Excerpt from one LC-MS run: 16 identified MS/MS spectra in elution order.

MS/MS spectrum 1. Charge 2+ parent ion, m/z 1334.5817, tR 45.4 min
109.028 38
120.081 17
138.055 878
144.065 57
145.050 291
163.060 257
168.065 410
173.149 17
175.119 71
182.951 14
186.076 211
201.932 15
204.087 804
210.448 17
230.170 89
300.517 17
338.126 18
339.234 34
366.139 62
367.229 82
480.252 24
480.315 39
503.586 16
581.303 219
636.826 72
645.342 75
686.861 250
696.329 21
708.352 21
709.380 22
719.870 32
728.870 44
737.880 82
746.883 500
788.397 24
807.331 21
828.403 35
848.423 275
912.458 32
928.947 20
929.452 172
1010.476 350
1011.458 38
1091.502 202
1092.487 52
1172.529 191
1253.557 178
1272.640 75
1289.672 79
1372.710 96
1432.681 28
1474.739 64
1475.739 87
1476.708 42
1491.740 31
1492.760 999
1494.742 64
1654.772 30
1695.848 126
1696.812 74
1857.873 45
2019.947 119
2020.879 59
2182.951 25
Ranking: {"[+229.1629]-HLN[+1378.4757]DTFSAR": "90%"}
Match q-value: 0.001 | Residues whose order the peaks leave open: F6-A8
Marked peaks: Y1 (1492.760) | HexNAc fragment oxonium (138.055) | HexNAc oxonium (204.087) | Y1++ (746.883) | HexNAc-2H2O oxonium (168.065) | Y4++ (1010.476) | Y2++ (848.423) | y5 (581.303) | HexNAc-H2O oxonium (186.076) | Y5++ (1091.502) | Y3++ (929.452) | Y2 (1695.848) | Y4 (2019.947) | tag ion (230.170) | b1 (367.229) | Y0 (1289.672) | Y0++ (645.342) | y1 (175.119) | HexHexNAc oxonium (366.139) | HexNAc fragment oxonium (144.065) | Y3 (1857.873) | b2 (480.315) | a1 (339.234) | y4 (480.252) | b4 (709.380) | y6 (696.329) | immonium F (120.081)

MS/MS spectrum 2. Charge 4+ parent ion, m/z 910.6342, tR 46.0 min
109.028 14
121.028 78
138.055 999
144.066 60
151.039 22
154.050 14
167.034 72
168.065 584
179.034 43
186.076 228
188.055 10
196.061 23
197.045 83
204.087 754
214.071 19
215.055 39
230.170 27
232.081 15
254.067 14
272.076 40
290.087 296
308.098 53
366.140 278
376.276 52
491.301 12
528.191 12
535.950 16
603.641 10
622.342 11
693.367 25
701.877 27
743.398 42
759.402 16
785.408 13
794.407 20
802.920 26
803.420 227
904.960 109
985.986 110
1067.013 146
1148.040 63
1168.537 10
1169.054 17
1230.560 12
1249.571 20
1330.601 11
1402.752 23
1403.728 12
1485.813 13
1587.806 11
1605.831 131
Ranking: {"[+229.1629]-N[+2236.7623]ATQHMDK[+229.1629]": "90%"}
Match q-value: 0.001 | From protein: Hemopexin (HPX, Q3SZV7) | Organism: Bos taurus | Residues whose order the peaks leave open: N1-Q4
Marked peaks: HexNAc fragment oxonium (138.055) | HexNAc oxonium (204.087) | HexNAc-2H2O oxonium (168.065) | NeuGc-H2O oxonium (290.087) | HexHexNAc oxonium (366.140) | HexNAc-H2O oxonium (186.076) | Y1++ (803.420) | Y4++ (1067.013) | Y1 (1605.831) | Y3++ (985.986) | Y2++ (904.960) | Y5++ (1148.040) | HexNAc fragment oxonium (144.066) | NeuGc oxonium (308.098) | y1 (376.276) | Y0++ (701.877) | tag ion (230.170) | Y0 (1402.752) | Y1+++ (535.950) | y4 (759.402) | y2 (491.301) | Hex2HexNAc oxonium (528.191) | y3 (622.342) | Y2+++ (603.641)

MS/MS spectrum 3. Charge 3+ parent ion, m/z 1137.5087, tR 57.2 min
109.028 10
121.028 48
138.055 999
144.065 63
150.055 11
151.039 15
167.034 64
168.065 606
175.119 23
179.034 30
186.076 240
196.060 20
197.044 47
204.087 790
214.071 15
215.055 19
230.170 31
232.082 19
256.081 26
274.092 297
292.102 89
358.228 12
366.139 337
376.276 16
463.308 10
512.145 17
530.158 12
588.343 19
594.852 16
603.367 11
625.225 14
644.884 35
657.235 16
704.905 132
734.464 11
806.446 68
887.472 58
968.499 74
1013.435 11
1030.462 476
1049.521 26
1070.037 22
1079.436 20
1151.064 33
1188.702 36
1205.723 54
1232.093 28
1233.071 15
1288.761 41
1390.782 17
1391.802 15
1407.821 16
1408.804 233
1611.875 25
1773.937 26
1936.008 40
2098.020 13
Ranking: {"[+229.1629]-QN[+2204.7724]GTLSK[+229.1629]": "90%"}
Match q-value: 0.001 | Residues whose order the peaks leave open: G3-L5
Marked peaks: HexNAc fragment oxonium (138.055) | HexNAc oxonium (204.087) | HexNAc-2H2O oxonium (168.065) | HexHexNAc oxonium (366.139) | NeuAc-H2O oxonium (274.092) | HexNAc-H2O oxonium (186.076) | Y1 (1408.804) | Y1++ (704.905) | NeuAc oxonium (292.102) | Y4++ (968.499) | Y2++ (806.446) | HexNAc fragment oxonium (144.065) | Y3++ (887.472) | Y0 (1205.723) | Y4 (1936.008) | tag ion (230.170) | Y5++ (1049.521) | Y3 (1773.937) | Y2 (1611.875) | HexHexNAcNeuAc oxonium (657.235) | y1 (376.276) | Y5 (2098.020) | b1 (358.228) | y5 (734.464) | Y0++ (603.367) | y2 (463.308)

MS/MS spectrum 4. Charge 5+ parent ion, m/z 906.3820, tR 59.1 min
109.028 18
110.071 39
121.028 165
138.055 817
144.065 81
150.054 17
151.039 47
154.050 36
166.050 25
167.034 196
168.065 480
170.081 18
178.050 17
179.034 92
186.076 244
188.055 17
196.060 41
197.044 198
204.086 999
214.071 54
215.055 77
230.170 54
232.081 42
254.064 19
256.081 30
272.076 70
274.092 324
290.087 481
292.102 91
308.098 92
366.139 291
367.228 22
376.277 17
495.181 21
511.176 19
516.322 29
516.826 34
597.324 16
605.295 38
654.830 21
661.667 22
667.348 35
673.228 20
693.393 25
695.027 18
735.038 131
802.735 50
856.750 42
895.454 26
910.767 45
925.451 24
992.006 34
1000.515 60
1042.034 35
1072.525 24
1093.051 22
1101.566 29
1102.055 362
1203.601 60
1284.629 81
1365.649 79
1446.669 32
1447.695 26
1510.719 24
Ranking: {"[+229.1629]-HTEQAEFHVSDN[+2527.8577]K[+229.1629]": "90%"}
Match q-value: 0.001 | Residues whose order the peaks leave open: T2-E3, Q4-E6, S10-D11
Marked peaks: HexNAc oxonium (204.086) | HexNAc fragment oxonium (138.055) | NeuGc-H2O oxonium (290.087) | HexNAc-2H2O oxonium (168.065) | Y1++ (1102.055) | NeuAc-H2O oxonium (274.092) | HexHexNAc oxonium (366.139) | HexNAc-H2O oxonium (186.076) | Y1+++ (735.038) | NeuGc oxonium (308.098) | NeuAc oxonium (292.102) | Y3++ (1284.629) | HexNAc fragment oxonium (144.065) | Y4++ (1365.649) | Y2++ (1203.601) | Y0++ (1000.515) | tag ion (230.170) | Y2+++ (802.735) | Y4+++ (910.767) | Y3+++ (856.750) | immonium H (110.071) | b8++ (605.295) | Y0+++ (667.348) | Y5++ (1446.669) | b7 (1072.525) | b6 (925.451) | b11 (1510.719) | b1 (367.228) | b9++ (654.830) | y1 (376.277) | b3 (597.324)

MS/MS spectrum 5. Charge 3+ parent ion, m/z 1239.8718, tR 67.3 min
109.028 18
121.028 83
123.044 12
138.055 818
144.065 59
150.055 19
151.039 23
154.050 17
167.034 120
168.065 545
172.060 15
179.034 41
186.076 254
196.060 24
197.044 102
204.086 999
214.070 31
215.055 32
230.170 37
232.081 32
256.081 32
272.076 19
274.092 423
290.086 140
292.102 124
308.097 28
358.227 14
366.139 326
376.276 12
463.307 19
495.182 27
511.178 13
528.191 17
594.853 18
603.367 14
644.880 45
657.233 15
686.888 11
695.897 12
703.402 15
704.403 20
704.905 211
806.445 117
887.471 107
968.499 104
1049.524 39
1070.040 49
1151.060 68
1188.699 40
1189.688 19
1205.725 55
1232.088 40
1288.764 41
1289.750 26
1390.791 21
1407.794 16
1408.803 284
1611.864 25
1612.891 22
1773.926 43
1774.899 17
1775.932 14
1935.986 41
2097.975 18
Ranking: {"[+229.1629]-QN[+2511.8628]GTLSK[+229.1629]": "90%"}
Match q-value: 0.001 | Residues whose order the peaks leave open: N2-L5
Marked peaks: HexNAc oxonium (204.086) | HexNAc fragment oxonium (138.055) | HexNAc-2H2O oxonium (168.065) | NeuAc-H2O oxonium (274.092) | HexHexNAc oxonium (366.139) | Y1 (1408.803) | HexNAc-H2O oxonium (186.076) | Y1++ (704.905) | NeuGc-H2O oxonium (290.086) | NeuAc oxonium (292.102) | Y2++ (806.445) | Y3++ (887.471) | Y4++ (968.499) | HexNAc fragment oxonium (144.065) | Y0 (1205.725) | Y3 (1773.926) | Y4 (1935.986) | Y5++ (1049.524) | tag ion (230.170) | NeuGc oxonium (308.097) | Y2 (1611.864) | y2 (463.307) | Hex2HexNAc oxonium (528.191) | HexHexNAcNeuAc oxonium (657.233) | Y0++ (603.367) | b1 (358.227) | y1 (376.276)

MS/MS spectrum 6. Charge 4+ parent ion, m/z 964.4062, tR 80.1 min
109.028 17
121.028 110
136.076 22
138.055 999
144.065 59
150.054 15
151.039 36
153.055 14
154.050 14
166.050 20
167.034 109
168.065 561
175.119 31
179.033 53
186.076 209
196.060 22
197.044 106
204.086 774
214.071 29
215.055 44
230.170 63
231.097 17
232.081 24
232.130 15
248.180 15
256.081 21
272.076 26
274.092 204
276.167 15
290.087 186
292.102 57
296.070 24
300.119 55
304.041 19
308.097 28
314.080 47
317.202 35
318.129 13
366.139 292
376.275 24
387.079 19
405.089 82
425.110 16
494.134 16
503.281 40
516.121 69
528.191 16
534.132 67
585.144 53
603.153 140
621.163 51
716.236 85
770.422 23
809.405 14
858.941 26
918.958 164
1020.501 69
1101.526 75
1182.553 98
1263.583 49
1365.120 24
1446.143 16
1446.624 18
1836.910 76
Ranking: {"[+229.1629]-SWPAVGN[+2220.7674]C[+57.0215]SSAIR": "90%"}
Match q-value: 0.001 | From protein: Hemopexin (HPX, Q3SZV7) | Organism: Bos taurus | Residues whose order the peaks leave open: P3-C8, S9-I12
Marked peaks: HexNAc fragment oxonium (138.055) | HexNAc oxonium (204.086) | HexNAc-2H2O oxonium (168.065) | HexHexNAc oxonium (366.139) | HexNAc-H2O oxonium (186.076) | NeuAc-H2O oxonium (274.092) | NeuGc-H2O oxonium (290.087) | Y1++ (918.958) | Y4++ (1182.553) | Y1 (1836.910) | b8 (1101.526) | Y2++ (1020.501) | tag ion (230.170) | HexNAc fragment oxonium (144.065) | NeuAc oxonium (292.102) | Y5++ (1263.583) | b2 (503.281) | b1 (317.202) | y1 (175.119) | NeuGc oxonium (308.097) | Hex2HexNAc oxonium (528.191)

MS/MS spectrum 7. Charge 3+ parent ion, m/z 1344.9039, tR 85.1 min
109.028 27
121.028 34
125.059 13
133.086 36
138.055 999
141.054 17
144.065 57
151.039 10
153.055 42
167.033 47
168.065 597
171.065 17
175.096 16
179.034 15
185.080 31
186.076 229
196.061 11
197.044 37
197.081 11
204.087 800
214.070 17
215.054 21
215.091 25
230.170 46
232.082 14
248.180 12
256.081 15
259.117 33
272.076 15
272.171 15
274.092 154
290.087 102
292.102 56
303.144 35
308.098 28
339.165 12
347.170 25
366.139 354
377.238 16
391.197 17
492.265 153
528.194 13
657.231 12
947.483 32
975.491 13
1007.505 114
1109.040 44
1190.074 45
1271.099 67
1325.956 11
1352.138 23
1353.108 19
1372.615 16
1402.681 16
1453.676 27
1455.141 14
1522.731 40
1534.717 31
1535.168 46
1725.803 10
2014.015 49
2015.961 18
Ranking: {"[+229.1629]-FDPVTGEVN[+2220.7674]STYPR picked at isotope +1": "90%"}
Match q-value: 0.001 | From protein: Hemopexin (HPX, Q3SZV7) | Organism: Bos taurus | Residues whose order the peaks leave open: P3-E7, V8-Y12, P13-R14
Marked peaks: HexNAc fragment oxonium (138.055) | HexNAc oxonium (204.087) | HexNAc-2H2O oxonium (168.065) | HexHexNAc oxonium (366.139) | HexNAc-H2O oxonium (186.076) | NeuAc-H2O oxonium (274.092) | b2 (492.265) | Y1++ (1007.505) | NeuGc-H2O oxonium (290.087) | Y4++ (1271.099) | HexNAc fragment oxonium (144.065) | NeuAc oxonium (292.102) | Y1 (2014.015) | tag ion (230.170) | Y3++ (1190.074) | Y2++ (1109.040) | b12-NH3 (1522.731) | NeuGc oxonium (308.098) | Y5++ (1352.138) | b1 (377.238) | y2 (272.171) | b7 (975.491) | Hex2HexNAc oxonium (528.194) | HexHexNAcNeuAc oxonium (657.231)

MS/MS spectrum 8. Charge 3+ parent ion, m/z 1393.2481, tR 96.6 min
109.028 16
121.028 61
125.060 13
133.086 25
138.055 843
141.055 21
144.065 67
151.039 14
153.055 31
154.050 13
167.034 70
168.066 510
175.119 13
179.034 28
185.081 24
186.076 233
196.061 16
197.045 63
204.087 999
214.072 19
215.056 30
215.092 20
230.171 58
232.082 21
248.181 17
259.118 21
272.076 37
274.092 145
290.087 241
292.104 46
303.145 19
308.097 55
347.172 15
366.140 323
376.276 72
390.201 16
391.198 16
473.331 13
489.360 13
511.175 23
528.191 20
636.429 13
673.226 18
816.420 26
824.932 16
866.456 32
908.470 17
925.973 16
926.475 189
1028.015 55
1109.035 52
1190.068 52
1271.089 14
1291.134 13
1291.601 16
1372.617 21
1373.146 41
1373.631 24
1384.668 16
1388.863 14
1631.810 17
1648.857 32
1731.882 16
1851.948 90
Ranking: {"[+229.1629]-C[+57.0215]VYN[+2527.8577]C[+57.0215]SFIK[+229.1629] picked at isotope +1": "90%"}
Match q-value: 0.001 | Residues whose order the peaks leave open: V2-S6
Marked peaks: HexNAc oxonium (204.087) | HexNAc fragment oxonium (138.055) | HexNAc-2H2O oxonium (168.066) | HexHexNAc oxonium (366.140) | NeuGc-H2O oxonium (290.087) | HexNAc-H2O oxonium (186.076) | Y1++ (926.475) | NeuAc-H2O oxonium (274.092) | Y1 (1851.948) | y1 (376.276) | HexNAc fragment oxonium (144.065) | tag ion (230.171) | NeuGc oxonium (308.097) | Y2++ (1028.015) | Y4++ (1190.068) | Y3++ (1109.035) | NeuAc oxonium (292.104) | Y0 (1648.857) | y5-NH3 (866.456) | Hex2HexNAc oxonium (528.191) | Y0++ (824.932) | b1 (390.201) | Y5++ (1271.089) | y2 (489.360) | y3 (636.429)

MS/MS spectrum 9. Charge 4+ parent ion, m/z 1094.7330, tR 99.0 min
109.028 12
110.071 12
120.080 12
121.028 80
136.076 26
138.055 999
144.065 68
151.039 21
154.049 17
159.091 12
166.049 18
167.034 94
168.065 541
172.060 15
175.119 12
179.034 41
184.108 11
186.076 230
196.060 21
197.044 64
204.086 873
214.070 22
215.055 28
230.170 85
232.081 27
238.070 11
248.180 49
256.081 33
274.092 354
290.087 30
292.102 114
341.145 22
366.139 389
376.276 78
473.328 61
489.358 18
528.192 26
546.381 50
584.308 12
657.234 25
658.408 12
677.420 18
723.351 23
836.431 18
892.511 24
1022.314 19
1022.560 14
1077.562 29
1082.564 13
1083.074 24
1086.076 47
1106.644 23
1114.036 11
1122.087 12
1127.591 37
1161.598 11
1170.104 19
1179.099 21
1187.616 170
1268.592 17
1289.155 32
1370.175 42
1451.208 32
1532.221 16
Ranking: {"[+229.1629]-SNYELN[+2204.7724]DTLSQMGIK[+229.1629]": "90%"}
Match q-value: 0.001 | Residues whose order the peaks leave open: S1-E4, N6-D7, T8-L9, S10-Q11
Marked peaks: HexNAc fragment oxonium (138.055) | HexNAc oxonium (204.086) | HexNAc-2H2O oxonium (168.065) | HexHexNAc oxonium (366.139) | NeuAc-H2O oxonium (274.092) | HexNAc-H2O oxonium (186.076) | Y1++ (1187.616) | NeuAc oxonium (292.102) | tag ion (230.170) | y1 (376.276) | HexNAc fragment oxonium (144.065) | y3 (546.381) | Y0++ (1086.076) | Y3++ (1370.175) | Y4++ (1451.208) | Y2++ (1289.155) | immonium Y (136.076) | Hex2HexNAc oxonium (528.192) | HexHexNAcNeuAc oxonium (657.234) | y6 (892.511) | y8 (1106.644) | b4 (723.351) | b5 (836.431) | y4 (677.420) | y2 (489.358) | Y5++ (1532.221)

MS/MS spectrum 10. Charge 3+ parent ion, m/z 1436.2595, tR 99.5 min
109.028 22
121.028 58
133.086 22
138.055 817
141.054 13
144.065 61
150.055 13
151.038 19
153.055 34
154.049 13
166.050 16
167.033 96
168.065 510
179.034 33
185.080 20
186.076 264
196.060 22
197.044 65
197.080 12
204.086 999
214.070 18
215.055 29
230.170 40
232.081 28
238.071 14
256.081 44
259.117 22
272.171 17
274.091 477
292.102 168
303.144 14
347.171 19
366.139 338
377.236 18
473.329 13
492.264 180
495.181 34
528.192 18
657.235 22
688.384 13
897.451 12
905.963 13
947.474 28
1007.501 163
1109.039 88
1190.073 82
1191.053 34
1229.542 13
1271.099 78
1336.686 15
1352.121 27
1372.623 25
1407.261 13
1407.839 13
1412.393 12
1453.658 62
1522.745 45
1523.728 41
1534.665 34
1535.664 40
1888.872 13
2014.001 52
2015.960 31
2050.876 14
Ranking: {"[+229.1629]-FDPVTGEVN[+2495.8679]STYPR": "90%"}
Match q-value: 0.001 | From protein: Hemopexin (HPX, Q3SZV7) | Organism: Bos taurus | Residues whose order the peaks leave open: P3-V4, T5-Y12, P13-R14
Marked peaks: HexNAc oxonium (204.086) | HexNAc fragment oxonium (138.055) | HexNAc-2H2O oxonium (168.065) | NeuAc-H2O oxonium (274.091) | HexHexNAc oxonium (366.139) | HexNAc-H2O oxonium (186.076) | b2 (492.264) | NeuAc oxonium (292.102) | Y1++ (1007.501) | Y2++ (1109.039) | Y3++ (1190.073) | Y4++ (1271.099) | HexNAc fragment oxonium (144.065) | Y1 (2014.001) | b12-NH3 (1522.745) | tag ion (230.170) | y8-H2O (947.474) | Y5++ (1352.121) | HexHexNAcNeuAc oxonium (657.235) | b1 (377.236) | Hex2HexNAc oxonium (528.192) | y2 (272.171) | b4 (688.384) | Y0++ (905.963)

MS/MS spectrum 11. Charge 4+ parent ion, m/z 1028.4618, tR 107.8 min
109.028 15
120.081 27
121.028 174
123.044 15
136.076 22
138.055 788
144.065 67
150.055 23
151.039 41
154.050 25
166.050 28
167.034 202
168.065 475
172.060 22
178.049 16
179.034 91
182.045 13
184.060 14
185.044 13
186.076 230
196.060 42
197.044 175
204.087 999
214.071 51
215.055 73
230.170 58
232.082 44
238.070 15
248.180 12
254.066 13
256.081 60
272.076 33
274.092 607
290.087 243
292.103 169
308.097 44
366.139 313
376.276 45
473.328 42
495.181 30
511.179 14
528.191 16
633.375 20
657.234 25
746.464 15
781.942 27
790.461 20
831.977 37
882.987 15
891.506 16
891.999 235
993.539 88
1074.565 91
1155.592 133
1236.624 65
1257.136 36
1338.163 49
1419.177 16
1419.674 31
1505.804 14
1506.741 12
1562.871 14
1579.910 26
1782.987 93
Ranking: {"[+229.1629]-FNLTEIQEK[+229.1629], glycosylated (about 2530 Da of glycan, composition uncertain), taking the precursor as the M+1 isotope peak": "90%"}
Marked peaks: HexNAc oxonium (204.087) | HexNAc fragment oxonium (138.055) | NeuAc-H2O oxonium (274.092) | HexNAc-2H2O oxonium (168.065) | HexHexNAc oxonium (366.139) | Y1++ (891.999) | HexNAc-H2O oxonium (186.076) | NeuAc oxonium (292.103) | Y4++ (1155.592) | Y1 (1782.987) | Y3++ (1074.565) | Y2++ (993.539) | HexNAc fragment oxonium (144.065) | Y5++ (1236.624) | tag ion (230.170) | y1 (376.276) | immonium F (120.081) | Y0 (1579.910) | HexHexNAcNeuAc oxonium (657.234) | y3 (633.375) | Y0++ (790.461) | Hex2HexNAc oxonium (528.191) | y4 (746.464)

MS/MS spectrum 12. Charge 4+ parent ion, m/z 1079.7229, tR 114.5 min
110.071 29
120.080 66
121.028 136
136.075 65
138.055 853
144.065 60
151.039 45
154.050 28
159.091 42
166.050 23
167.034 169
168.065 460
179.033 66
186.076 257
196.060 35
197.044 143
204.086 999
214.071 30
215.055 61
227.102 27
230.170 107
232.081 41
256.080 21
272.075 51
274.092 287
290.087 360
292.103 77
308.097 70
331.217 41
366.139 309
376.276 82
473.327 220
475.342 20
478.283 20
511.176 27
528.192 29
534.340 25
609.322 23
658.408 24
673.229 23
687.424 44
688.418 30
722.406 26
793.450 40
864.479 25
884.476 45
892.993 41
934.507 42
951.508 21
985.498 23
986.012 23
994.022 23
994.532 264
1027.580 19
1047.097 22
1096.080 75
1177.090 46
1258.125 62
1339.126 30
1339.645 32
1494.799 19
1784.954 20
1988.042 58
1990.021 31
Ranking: {"[+229.1629]-TFMLAASWNGTK[+229.1629], glycosylated (about 2530 Da of glycan, composition uncertain), taking the precursor as the M+1 isotope peak": "90%"}
Marked peaks: HexNAc oxonium (204.086) | HexNAc fragment oxonium (138.055) | HexNAc-2H2O oxonium (168.065) | HexHexNAc oxonium (366.139) | NeuAc-H2O oxonium (274.092) | Y1++ (994.532) | HexNAc-H2O oxonium (186.076) | tag ion (230.170) | y1 (376.276) | NeuAc oxonium (292.103) | immonium F (120.080) | Y4++ (1258.125) | HexNAc fragment oxonium (144.065) | Y1 (1988.042) | Y3++ (1177.090) | immonium W (159.091) | Y0++ (892.993) | b1 (331.217) | b5 (793.450) | Hex2HexNAc oxonium (528.192) | b4 (722.406) | b6 (864.479) | y3 (534.340) | b3 (609.322) | b7 (951.508) | b2 (478.283) | Y0 (1784.954)

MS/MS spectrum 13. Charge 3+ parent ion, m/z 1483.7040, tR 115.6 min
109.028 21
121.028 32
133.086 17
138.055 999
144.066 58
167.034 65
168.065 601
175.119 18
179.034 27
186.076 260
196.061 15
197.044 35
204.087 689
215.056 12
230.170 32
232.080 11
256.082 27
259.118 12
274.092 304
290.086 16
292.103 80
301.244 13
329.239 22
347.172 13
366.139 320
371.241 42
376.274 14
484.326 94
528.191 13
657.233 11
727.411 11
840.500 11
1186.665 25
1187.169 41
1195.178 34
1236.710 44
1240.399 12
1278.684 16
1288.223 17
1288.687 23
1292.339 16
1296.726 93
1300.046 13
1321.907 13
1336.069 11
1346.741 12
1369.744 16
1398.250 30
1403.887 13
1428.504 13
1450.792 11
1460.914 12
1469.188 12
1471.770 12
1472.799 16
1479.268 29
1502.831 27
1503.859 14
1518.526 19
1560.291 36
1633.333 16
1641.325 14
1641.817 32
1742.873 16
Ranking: {"[+229.1629]-VTN[+2059.7349]ETLTLTFTVLQDIPVR": "90%"}
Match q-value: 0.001 | From protein: Alpha-2-macroglobulin (A2M, Q7SIH1) | Organism: Bos taurus | Residues whose order the peaks leave open: T2-T11, Q14-D15, P17-V18
Marked peaks: HexNAc fragment oxonium (138.055) | HexNAc oxonium (204.087) | HexNAc-2H2O oxonium (168.065) | HexHexNAc oxonium (366.139) | NeuAc-H2O oxonium (274.092) | HexNAc-H2O oxonium (186.076) | y4 (484.326) | Y1++ (1296.726) | NeuAc oxonium (292.103) | HexNAc fragment oxonium (144.066) | y3 (371.241) | Y0++ (1195.178) | Y5++ isotope (1641.817) | tag ion (230.170) | Y2++ (1398.250) | b1 (329.239) | y1 (175.119) | Y1+Fuc++ (1369.744) | Y5++ (1641.325) | Hex2HexNAc oxonium (528.191) | a1 (301.244) | HexHexNAcNeuAc oxonium (657.233) | y6 (727.411) | y7 (840.500) | b11 (1450.792)

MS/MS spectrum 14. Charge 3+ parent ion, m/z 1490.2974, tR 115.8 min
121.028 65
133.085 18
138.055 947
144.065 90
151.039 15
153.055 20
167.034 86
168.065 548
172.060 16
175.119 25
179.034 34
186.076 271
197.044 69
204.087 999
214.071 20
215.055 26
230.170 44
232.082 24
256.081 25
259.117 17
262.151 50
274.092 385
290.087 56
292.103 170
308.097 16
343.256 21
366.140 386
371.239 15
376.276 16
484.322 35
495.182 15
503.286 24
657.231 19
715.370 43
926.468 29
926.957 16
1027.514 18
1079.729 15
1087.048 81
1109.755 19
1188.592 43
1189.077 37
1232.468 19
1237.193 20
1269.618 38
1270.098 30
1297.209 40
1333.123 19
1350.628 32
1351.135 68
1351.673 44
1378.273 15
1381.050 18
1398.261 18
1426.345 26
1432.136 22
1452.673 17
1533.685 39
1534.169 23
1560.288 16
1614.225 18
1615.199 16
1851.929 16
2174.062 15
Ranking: {"[+229.1629]-LC[+57.0215]PDC[+57.0215]PLLAPLNDSR carrying about 2499 Da of N-glycan of unsettled composition": "90%"}
Marked peaks: HexNAc oxonium (204.087) | HexNAc fragment oxonium (138.055) | HexNAc-2H2O oxonium (168.065) | HexHexNAc oxonium (366.140) | HexNAc-H2O oxonium (186.076) | HexNAc fragment oxonium (144.065) | Y1++ (1087.048) | Y4++ isotope (1351.135) | y2 (262.151) | tag ion (230.170) | b4 (715.370) | Y2++ (1188.592) | Y3++ (1269.618) | Y4++ (1350.628) | y1 (175.119) | b2 (503.286) | b1 (343.256)

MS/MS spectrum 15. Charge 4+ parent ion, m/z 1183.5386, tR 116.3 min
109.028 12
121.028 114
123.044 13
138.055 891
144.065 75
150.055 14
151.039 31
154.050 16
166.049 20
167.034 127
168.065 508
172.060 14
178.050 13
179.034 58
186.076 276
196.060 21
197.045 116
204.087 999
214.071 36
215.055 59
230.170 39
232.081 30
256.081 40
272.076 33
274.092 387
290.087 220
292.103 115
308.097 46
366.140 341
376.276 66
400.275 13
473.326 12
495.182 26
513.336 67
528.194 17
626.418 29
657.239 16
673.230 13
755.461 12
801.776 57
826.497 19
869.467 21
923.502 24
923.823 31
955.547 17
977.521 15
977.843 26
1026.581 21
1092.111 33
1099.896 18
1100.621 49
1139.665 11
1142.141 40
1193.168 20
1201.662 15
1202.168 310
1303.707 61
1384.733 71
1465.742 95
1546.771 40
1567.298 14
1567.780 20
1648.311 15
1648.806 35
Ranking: {"[+229.1629]-GLGFNLTELAEAEIHK[+229.1629], glycosylated (about 2530 Da of glycan, composition uncertain), taking the precursor as the M+1 isotope peak": "90%"}
Marked peaks: HexNAc oxonium (204.087) | HexNAc fragment oxonium (138.055) | HexNAc-2H2O oxonium (168.065) | NeuAc-H2O oxonium (274.092) | HexHexNAc oxonium (366.140) | Y1++ (1202.168) | HexNAc-H2O oxonium (186.076) | NeuAc oxonium (292.103) | Y4++ (1465.742) | HexNAc fragment oxonium (144.065) | Y3++ (1384.733) | y2 (513.336) | y1 (376.276) | Y2++ (1303.707) | Y1+++ (801.776) | Y0++ (1100.621) | Y5++ (1546.771) | tag ion (230.170) | y3 (626.418) | y7 (1026.581) | Y2+++ (869.467) | y5 (826.497) | y6 (955.547) | Hex2HexNAc oxonium (528.194) | HexHexNAcNeuAc oxonium (657.239) | b2 (400.275) | y4 (755.461) | y8 (1139.665)

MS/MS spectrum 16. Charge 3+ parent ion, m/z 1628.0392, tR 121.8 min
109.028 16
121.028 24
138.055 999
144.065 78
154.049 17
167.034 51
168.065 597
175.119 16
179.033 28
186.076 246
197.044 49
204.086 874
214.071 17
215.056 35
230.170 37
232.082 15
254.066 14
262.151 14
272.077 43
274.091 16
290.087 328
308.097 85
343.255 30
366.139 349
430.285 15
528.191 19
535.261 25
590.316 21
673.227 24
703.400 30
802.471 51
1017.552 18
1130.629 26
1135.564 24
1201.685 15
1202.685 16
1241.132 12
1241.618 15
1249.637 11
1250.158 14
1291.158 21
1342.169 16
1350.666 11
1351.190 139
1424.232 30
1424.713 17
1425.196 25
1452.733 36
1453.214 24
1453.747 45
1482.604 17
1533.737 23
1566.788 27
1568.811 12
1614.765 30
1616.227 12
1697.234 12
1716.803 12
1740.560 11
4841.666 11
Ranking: {"[+229.1629]-LSC[+57.0215]LVTNLASYDGLN[+2382.8202]ISWSR picked at isotope +1": "90%"}
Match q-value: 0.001 | Residues whose order the peaks leave open: T6-N7, S10-D12, G13-I16, S17-W18
Marked peaks: HexNAc fragment oxonium (138.055) | HexNAc oxonium (204.086) | HexNAc-2H2O oxonium (168.065) | HexHexNAc oxonium (366.139) | NeuGc-H2O oxonium (290.087) | HexNAc-H2O oxonium (186.076) | Y1++ (1351.190) | NeuGc oxonium (308.097) | HexNAc fragment oxonium (144.065) | b5 (802.471) | tag ion (230.170) | Y2++ (1452.733) | b4 (703.400) | b1 (343.255) | Y1+Fuc++ (1424.232) | Y4++ (1614.765) | b12 (1566.788) | b8 (1130.629) | y4 (535.261) | Y3++ (1533.737) | b3 (590.316) | Hex2HexNAc oxonium (528.191) | b7 (1017.552) | y1 (175.119) | b9 isotope (1202.685) | b9 (1201.685) | b2 (430.285) | y2 (262.151) | Y0++ (1249.637) | y12-H2O (1350.666)

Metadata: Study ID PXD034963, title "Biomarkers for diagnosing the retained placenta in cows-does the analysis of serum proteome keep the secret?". Biological source: Bos taurus. Serum proteins (35 µg) reduced with DTT, alkylated with iodoacetamide, acetone-precipitated, trypsin-digested, TMT sixplex labelled with pooled internal standard; nanoLC on C18 50 cm column, 120 min gradient, Q Exactive DDA. Sample conditions: material: serum; time: 12-24 h after calving; mixed groups: retained placenta and physiologic puerperium samples plus pooled internal standard. Proteins were proteolysed with trypsin. The measurements were made on Q Exactive.